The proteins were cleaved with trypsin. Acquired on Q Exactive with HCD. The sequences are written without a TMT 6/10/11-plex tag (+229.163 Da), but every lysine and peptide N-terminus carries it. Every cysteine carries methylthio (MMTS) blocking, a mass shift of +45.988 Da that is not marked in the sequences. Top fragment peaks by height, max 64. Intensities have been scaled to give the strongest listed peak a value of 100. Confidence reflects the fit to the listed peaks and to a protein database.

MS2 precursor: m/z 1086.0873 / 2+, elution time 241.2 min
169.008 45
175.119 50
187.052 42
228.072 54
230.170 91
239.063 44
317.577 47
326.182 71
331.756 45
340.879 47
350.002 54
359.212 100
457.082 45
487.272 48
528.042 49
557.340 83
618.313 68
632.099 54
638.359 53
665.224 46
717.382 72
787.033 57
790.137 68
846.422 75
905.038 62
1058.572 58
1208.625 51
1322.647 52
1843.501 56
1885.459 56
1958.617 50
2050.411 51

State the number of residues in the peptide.
17 residues long.

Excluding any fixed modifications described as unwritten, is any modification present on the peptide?
Nope.

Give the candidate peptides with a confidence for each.
#1 EQMVEVIGQLEETLPAR (confidence 99%)

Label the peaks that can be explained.
- y1, 175.119
- intact tag, 230.170
- y3-NH3, 326.182
- b1, 359.212
- b2, 487.272
- y5, 557.340
- b3, 618.313
- b4, 717.382
- b5, 846.422
- b7, 1058.572

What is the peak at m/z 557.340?
m/z 557.340 is assigned as y5, that is, the last 5 residues (TLPAR), charge 1+.

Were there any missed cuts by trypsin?
Missed cleavages: none.

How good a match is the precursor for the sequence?
Since the calculated m/z is 1086.0826, the error works out to +4.3 ppm.

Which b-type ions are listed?
b1, b2, b3, b4, b5 and b7.